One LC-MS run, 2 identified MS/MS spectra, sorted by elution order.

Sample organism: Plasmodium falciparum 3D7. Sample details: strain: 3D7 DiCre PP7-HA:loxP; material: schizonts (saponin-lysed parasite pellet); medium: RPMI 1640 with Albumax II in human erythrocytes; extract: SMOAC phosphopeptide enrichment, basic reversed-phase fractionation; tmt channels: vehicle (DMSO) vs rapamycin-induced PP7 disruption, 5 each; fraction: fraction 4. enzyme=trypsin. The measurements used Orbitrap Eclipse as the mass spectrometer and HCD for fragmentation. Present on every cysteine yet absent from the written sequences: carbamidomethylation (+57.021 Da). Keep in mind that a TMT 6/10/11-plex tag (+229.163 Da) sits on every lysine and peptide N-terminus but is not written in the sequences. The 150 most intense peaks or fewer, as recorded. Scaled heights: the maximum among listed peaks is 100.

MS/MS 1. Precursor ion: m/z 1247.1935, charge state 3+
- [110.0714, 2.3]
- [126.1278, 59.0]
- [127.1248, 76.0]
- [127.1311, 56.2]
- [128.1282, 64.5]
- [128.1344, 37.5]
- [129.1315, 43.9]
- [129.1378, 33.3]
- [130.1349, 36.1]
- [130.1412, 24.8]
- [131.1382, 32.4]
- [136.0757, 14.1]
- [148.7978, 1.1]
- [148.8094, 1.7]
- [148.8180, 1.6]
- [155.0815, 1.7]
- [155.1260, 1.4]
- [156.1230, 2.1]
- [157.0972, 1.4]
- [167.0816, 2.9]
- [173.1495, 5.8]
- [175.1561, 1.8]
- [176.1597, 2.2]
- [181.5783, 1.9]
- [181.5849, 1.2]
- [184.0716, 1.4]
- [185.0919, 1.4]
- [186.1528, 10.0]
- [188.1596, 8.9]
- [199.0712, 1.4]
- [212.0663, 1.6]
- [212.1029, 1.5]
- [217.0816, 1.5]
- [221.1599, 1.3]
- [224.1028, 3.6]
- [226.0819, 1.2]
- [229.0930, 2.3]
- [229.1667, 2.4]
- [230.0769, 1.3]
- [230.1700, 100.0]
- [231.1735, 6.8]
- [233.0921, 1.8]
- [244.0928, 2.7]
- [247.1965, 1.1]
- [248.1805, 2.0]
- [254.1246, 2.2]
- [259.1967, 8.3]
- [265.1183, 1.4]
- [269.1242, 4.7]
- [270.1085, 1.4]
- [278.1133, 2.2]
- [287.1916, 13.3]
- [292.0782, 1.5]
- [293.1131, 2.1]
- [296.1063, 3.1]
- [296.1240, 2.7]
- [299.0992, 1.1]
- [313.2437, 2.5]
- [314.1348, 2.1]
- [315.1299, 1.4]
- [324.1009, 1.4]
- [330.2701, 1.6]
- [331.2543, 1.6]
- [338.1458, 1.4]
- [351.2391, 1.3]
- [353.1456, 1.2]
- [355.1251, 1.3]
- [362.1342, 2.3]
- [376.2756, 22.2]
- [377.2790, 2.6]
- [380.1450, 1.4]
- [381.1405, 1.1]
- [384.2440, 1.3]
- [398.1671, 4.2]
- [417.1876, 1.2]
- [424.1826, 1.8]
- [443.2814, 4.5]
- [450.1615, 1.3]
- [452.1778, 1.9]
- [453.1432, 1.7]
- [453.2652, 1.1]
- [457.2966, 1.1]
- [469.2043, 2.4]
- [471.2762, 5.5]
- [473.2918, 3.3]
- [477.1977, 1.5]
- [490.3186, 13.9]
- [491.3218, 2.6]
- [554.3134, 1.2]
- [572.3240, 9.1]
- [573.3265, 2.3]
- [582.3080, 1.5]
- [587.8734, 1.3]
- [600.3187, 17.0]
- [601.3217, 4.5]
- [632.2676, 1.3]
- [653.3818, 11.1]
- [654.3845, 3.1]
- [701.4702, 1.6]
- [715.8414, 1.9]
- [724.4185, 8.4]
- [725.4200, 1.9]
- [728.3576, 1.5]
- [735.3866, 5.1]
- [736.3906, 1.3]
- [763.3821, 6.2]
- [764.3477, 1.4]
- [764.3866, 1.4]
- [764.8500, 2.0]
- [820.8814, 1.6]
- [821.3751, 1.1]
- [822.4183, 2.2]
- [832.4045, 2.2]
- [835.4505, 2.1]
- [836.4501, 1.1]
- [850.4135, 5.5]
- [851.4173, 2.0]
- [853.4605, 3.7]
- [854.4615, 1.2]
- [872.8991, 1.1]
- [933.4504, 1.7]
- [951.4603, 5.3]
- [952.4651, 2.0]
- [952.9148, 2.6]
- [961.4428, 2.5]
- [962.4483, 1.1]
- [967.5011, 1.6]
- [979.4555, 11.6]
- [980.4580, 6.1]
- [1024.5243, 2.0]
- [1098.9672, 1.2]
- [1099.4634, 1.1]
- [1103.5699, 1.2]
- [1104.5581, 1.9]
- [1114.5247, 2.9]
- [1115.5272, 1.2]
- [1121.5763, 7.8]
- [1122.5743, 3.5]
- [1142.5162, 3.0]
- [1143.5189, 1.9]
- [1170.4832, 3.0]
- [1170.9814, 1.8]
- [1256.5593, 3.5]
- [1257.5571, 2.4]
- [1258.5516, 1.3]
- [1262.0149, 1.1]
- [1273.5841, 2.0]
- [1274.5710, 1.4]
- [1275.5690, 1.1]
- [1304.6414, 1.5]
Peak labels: y1 (376.2756), y2 (490.3186), y3 (653.3818), y4 (724.4185), y5 (853.4605), y6 (967.5011), y7 (1024.5243), y8 (1121.5763), b1 (287.1916), b2 (384.2440), b3 (471.2762), b4 (600.3187), b5 (763.3821), b6 (850.4135), b7 (979.4555), b8 (1142.5162), b9 (1256.5593), b12²⁺ (820.8814), y2-NH3 (473.2918), y5-H2O (835.4505), y8-H2O (1103.5699), y8-NH3 (1104.5581), y10-H3PO4 (1304.6414), b3-H2O (453.2652), b4-H2O (582.3080), b6-H2O (832.4045), b7-H2O (961.4428), a1 (259.1967), a3 (443.2814), a4 (572.3240), a5 (735.3866), a6 (822.4183), a7 (951.4603), a8 (1114.5247), int PG (155.0815), int PS-CO (157.0972), int PS-H2O (167.0816), int PS (185.0919), int SE-H2O (199.0712), int SE (217.0816), int EN-H2O (226.0819), int NN (229.0930), int EN (244.0928), int EY-CO (265.1183), int PGN (269.1242), int YN (278.1133), int MC (292.0782), int EY (293.1131), int CY-CO (296.1063), int PSE-H2O (296.1240), int PSE (314.1348), int NEA (315.1299), int CY (324.1009), int SEY-H2O (362.1342), int SEY (380.1450), int PGNE (398.1671), int CYE (453.1432), int PGNEA (469.2043), int PSEY (477.1977), int PGNEAY (632.2676), imm(Y) (136.0757), cleaved tag (230.1700), reporter (126.1278), reporter (127.1248), reporter (127.1311), reporter (128.1282), reporter (128.1344), reporter (129.1315), reporter (129.1378), reporter (130.1349), reporter (130.1412), reporter (131.1382), cleaved tag 13C (231.1735), y1 13C (377.2790), y2 13C (491.3218), a4 13C (573.3265), b4 13C (601.3217), y3 13C (654.3845), y4 13C (725.4200), a5 13C (736.3906), b5 13C (764.3866), y5-H2O 13C (836.4501), b6 13C (851.4173), y5 13C (854.4615), a7 13C (952.4651), b7-H2O 13C (962.4483), b7 13C (980.4580), a8 13C (1115.5272), y8 13C (1122.5743), b8 13C (1143.5189), b9 13C (1257.5571), b9 13C2 (1258.5516)
Shortlist:
#1 GPSEYSEYNRNNMCYENNS[+79.9663]PGNEAYNK (95%)
Share of listed intensity explained: 88%; Species: Plasmodium falciparum; Order taken from the database: R10-N12, M13-S19

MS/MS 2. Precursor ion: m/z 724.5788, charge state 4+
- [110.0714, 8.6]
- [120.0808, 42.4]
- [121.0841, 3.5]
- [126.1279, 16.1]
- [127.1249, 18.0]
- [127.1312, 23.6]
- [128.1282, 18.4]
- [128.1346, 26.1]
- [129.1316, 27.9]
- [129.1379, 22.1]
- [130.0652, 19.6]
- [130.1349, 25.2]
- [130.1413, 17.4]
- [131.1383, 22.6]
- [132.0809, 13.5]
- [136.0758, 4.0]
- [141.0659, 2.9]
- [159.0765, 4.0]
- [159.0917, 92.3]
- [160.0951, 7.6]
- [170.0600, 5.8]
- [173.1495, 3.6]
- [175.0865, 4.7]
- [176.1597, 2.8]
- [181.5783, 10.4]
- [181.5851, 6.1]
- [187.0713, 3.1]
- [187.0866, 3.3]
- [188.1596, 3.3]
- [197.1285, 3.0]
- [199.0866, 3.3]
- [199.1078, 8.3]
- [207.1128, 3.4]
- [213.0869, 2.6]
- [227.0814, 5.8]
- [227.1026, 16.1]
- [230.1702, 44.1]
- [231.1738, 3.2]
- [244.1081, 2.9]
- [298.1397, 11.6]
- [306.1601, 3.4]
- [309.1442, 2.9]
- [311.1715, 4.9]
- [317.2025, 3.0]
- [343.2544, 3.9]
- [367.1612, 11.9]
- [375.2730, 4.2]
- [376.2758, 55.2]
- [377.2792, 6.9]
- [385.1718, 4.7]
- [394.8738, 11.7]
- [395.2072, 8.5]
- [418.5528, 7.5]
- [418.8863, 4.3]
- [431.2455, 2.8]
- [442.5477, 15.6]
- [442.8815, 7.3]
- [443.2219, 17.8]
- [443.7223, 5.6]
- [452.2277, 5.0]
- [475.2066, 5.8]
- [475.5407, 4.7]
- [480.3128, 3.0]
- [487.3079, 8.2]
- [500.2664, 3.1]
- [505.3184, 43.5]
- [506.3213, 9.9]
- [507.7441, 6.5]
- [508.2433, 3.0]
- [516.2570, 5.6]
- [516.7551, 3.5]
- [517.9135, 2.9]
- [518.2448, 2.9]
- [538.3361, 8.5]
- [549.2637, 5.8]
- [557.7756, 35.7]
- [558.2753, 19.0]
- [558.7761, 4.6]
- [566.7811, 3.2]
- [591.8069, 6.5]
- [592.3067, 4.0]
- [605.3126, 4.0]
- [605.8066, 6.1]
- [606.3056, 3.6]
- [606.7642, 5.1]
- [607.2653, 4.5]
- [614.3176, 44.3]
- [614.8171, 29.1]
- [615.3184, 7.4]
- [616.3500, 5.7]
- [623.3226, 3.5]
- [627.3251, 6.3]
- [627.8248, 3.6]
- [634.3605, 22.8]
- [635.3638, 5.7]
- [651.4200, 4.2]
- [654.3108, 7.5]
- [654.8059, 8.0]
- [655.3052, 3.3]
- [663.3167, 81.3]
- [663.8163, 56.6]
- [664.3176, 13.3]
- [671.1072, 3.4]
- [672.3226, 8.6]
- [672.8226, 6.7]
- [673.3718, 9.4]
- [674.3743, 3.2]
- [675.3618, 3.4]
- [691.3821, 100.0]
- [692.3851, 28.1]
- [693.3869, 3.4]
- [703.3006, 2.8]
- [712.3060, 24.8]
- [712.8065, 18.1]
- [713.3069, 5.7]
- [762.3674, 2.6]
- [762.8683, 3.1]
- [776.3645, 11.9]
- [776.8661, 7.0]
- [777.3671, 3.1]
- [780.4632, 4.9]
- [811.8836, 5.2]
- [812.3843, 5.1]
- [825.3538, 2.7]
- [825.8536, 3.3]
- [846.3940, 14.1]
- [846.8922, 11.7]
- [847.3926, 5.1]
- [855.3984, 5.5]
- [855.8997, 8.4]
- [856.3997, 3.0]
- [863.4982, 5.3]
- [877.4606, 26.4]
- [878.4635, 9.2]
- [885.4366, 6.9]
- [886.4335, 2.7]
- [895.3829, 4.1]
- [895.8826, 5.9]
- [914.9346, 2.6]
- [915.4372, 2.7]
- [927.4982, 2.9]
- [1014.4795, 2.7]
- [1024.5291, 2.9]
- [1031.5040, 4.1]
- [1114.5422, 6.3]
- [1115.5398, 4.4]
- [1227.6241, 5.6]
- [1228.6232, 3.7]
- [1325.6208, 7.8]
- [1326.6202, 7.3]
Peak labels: y1 (376.2758), y2 (505.3184), y3 (634.3605), y4 (691.3821), y5 (877.4606), y6 (1024.5291), y8²⁺ (591.8069), y11²⁺ (762.3674), b1 (317.2025), b2 (431.2455), y2-H2O (487.3079), y3-H2O (616.3500), y4-H2O (673.3718), b3-H3PO4 (500.2664), b6-H3PO4 (885.4366), b6-H3PO4²⁺ (443.2219), b7-H3PO4 (1014.4795), b7-H3PO4²⁺ (507.7441), int AS-H2O (141.0659), int AS (159.0765), int GE (187.0713), int PE-CO (199.1078), int DP (213.0869), int PE (227.1026), int WG (244.1081), int PEA (298.1397), int PEAS (385.1718), imm(F) (120.0808), imm(W) (159.0917), cleaved tag (230.1702), reporter (126.1279), reporter (127.1249), reporter (127.1312), reporter (128.1282), reporter (128.1346), reporter (129.1316), reporter (129.1379), reporter (130.1349), reporter (130.1413), reporter (131.1383), imm(F) 13C (121.0841), imm(W) 13C (160.0951), cleaved tag 13C (231.1738), y1 13C (377.2792), b6-H3PO4²⁺ 13C (443.7223), y2 13C (506.3213), b7-H3PO4²⁺ 13C (508.2433), y8²⁺ 13C (592.3067), y3 13C (635.3638), y4-H2O 13C (674.3743), y4 13C (692.3851), y4 13C2 (693.3869), y11²⁺ 13C (762.8683), y5 13C (878.4635), b6-H3PO4 13C (886.4335)
Shortlist:
#1 SNS[+79.9663]RNDEM[+15.9949]LDPEASFWGEEK (98%)
Share of listed intensity explained: 52%; Species: Plasmodium falciparum; Order taken from the database: S3-L9, D10-E12, A13-S14